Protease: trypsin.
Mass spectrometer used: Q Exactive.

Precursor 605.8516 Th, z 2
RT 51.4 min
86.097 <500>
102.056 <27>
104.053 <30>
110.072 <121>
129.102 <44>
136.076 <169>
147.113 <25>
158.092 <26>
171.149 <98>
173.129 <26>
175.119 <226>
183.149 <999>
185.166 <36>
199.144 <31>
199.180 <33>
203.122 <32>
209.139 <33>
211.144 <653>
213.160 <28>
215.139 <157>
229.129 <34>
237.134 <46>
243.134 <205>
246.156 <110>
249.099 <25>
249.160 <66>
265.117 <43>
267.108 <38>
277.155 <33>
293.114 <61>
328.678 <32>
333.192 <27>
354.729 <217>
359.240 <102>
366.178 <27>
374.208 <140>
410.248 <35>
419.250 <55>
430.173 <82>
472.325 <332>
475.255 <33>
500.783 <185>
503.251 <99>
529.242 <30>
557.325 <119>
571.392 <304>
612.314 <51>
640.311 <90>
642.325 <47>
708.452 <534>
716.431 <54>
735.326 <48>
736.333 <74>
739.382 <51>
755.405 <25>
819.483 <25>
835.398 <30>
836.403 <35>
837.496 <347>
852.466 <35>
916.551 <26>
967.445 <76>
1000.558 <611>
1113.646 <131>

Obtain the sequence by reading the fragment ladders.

Converting the precursor at m/z 605.8516 (2+) to neutral mass gives 1209.689 Da.

y series (read from the C-terminus; start 19.018, water plus a proton):
y1 175.119: +156.101 = R
y2 246.156: +71.037 = A
y3 359.240: +113.084 = L/I
y4 472.325: +113.085 = L/I
y5 571.392: +99.067 = V
y6 708.452: +137.060 = H
y7 837.496: +129.044 = E
y8 1000.558: +163.062 = Y
y9 1113.646: +113.088 = L/I
End of the y ladder to MH+: 97.05 = P

b ions, from the N-terminus, starting at a proton (1.007):
b2 211.144: +210.137 = a gap consistent with L/I + P
b3 374.208: +163.064 = Y
b4 503.251: +129.043 = E
b5 640.311: +137.060 = H
b6 739.382: +99.071 = V
b7 852.466: +113.084 = L/I
From the last b ion to the whole peptide (MH+ - H2O): 340.22 = residues left unassigned

The spectrum is assigned to PLYEHVLIAR, calculated mass 1209.687 Da. Note that the steps do not separate L from I.

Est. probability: 0.99
Marked peaks:
* 175.119 = y1
* 246.156 = y2
* 359.240 = y3
* 472.325 = y4
* 571.392 = y5
* 708.452 = y6
* 354.729 = y6 2+
* 837.496 = y7
* 419.250 = y7 2+
* 1000.558 = y8
* 500.783 = y8 2+
* 1113.646 = y9
* 557.325 = y9 2+
* 211.144 = b2
* 374.208 = b3
* 503.251 = b4
* 640.311 = b5
* 739.382 = b6
* 852.466 = b7
* 158.092 = y1-NH3
* 229.129 = y2-NH3
* 819.483 = y7-H2O
* 410.248 = y7-H2O 2+
* 183.149 = a2
* 475.255 = a4
* 612.314 = a5
* 185.166 = int(VL-CO)
* 209.139 = int(HV-CO)
* 213.160 = int(VL)
* 237.134 = int(HV)
* 249.099 = int(EH-H2O)
* 249.160 = int(LY-CO)
* 265.117 = int(YE-CO)
* 267.108 = int(EH)
* 277.155 = int(LY)
* 293.114 = int(YE)
* 366.178 = int(EHV)
* 430.173 = int(YEH)
* 529.242 = int(YEHV)
* 86.097 = immonium L/I
* 102.056 = immonium E
* 110.072 = immonium H
* 136.076 = immonium Y